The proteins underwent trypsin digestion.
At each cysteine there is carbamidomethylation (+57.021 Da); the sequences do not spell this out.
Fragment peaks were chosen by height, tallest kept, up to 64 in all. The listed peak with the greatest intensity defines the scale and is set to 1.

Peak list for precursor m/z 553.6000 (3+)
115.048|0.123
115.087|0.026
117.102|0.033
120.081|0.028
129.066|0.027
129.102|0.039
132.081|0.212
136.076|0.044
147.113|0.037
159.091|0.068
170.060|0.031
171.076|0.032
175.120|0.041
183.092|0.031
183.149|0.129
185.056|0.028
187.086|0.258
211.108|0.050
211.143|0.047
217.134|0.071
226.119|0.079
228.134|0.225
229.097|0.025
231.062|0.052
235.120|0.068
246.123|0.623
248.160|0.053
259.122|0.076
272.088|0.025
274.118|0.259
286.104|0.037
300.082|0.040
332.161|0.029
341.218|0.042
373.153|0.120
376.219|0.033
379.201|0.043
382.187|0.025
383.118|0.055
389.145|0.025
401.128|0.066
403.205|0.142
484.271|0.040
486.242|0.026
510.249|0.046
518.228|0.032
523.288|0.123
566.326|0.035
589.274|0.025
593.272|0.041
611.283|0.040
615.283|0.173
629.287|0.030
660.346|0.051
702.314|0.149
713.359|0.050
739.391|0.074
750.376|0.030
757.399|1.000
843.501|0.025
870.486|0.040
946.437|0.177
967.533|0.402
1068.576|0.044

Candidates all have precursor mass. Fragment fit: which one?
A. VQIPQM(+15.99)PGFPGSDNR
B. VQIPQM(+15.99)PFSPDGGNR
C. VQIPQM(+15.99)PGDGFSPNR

B
Matched ions (b and y): 6 for A, 10 for B and 6 for C.

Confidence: highly likely
Marked peaks: [(120.081, "imm. F"), (175.120, "y1"), (211.108, "b2-17"), (228.134, "b2"), (341.218, "b3"), (403.205, "y4"), (518.228, "y5"), (566.326, "b5"), (615.283, "y6"), (702.314, "y7"), (713.359, "b6"), (946.437, "y9")]
Probable second peptide in the scan: SWDNSTPIPHFQTK/3 at m/z 553.27, with y1 147.113, y2 248.160, b2 274.118, y3 376.219, b3 389.145, y4 523.288, y5 660.346, y6 757.399, y7 870.486, y8 967.533, y9 1068.576